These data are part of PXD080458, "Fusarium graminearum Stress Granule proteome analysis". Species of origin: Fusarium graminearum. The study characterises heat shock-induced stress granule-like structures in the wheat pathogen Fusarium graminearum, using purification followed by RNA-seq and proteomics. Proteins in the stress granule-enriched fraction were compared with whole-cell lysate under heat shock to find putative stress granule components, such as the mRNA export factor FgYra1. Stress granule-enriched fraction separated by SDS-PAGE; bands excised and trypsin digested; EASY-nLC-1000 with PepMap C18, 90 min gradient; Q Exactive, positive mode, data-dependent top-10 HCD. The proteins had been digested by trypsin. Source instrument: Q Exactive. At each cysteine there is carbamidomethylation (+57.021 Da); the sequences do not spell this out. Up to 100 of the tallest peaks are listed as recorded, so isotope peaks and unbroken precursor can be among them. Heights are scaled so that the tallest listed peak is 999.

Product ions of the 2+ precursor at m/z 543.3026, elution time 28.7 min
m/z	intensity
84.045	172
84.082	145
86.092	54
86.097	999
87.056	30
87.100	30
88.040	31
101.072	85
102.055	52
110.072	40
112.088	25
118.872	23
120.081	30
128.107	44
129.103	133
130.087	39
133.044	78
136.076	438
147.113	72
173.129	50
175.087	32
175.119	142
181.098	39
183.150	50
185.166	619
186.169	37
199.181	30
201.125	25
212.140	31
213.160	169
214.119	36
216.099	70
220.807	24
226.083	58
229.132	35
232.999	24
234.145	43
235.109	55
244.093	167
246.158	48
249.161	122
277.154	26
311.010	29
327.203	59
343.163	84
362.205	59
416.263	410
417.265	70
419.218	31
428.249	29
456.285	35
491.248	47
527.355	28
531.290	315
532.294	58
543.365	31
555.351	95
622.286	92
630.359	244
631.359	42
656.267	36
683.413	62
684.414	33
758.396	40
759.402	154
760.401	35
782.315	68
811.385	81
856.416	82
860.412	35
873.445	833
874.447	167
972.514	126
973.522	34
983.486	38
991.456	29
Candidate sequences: {"IVNEVDGIAR": 0.99}
PTMs: none | Chemical formula: C46H80N14O16 | Error: +2.7 ppm | Cleavages seen: 8 of 9 | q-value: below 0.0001 | Measured neutral mass: 1084.591 Da | Residues whose order the peaks leave open: G7-I8
Assignments:
84.05  immonium E-H2O
86.10  immonium L/I
87.06  immonium N
87.10  immonium L/I isotope
88.04  immonium D
102.06  immonium E
112.09  immonium R-NH3
175.12  y1
185.17  a2
186.17  a2 isotope
213.16  b2
214.12  VN internal
216.10  NE-CO internal
226.08  NE-H2O internal
229.13  y2-NH3
244.09  NE internal
246.16  y2
327.20  b3
343.16  VNE internal
416.26  y4
417.27  y4 isotope
531.29  y5
532.29  y5 isotope
630.36  y6
631.36  y6 isotope
759.40  y7
760.40  y7 isotope
856.42  y8-NH3
873.45  y8
874.45  y8 isotope
972.51  y9
973.52  y9 isotope